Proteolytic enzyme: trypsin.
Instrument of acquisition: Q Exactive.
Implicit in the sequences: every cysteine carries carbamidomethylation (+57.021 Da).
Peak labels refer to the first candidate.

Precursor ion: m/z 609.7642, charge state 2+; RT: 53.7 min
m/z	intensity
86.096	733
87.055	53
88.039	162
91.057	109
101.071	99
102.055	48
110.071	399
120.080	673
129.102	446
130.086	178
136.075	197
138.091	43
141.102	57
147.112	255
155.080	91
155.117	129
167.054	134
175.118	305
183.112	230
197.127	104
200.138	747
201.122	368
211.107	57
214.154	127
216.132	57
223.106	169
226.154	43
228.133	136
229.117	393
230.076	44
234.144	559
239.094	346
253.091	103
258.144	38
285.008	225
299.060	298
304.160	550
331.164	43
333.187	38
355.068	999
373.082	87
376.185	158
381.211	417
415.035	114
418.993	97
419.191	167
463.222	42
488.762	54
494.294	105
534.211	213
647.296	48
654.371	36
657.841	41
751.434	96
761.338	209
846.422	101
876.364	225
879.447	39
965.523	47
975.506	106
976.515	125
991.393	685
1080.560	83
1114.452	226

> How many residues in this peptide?
Number of residues: 10.

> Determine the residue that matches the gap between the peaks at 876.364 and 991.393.
Taking the difference yields 115.029, in agreement with aspartate (D), residue mass 115.027.

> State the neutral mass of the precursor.
It comes to 1217.514 Da, via (m/z − 1.00728) × 2.

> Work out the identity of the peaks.
175.118 is y1, 304.160 is y2, 419.191 is y3, 534.211 is y4, 647.296 is y5, 761.338 is y6, 876.364 is y7, 991.393 is y8, 228.133 is b2, 211.107 is b2-NH3, 87.055 is a1, 200.138 is a2, 86.096 is L/I immonium, 88.039 is D immonium, 102.055 is E immonium

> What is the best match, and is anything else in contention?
{"NLDDNIDDER": "99%"}

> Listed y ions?
y1, y2, y3, y4, y5, y6, y7 and y8.

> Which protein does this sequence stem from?
PABPC (MEDL_46743, A0A8S3TQS4), residues 1005 to 1014 (not unique: other genes encoding it, 3).

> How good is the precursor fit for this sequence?
Calculated m/z 609.7653 implies an error of -1.8 ppm.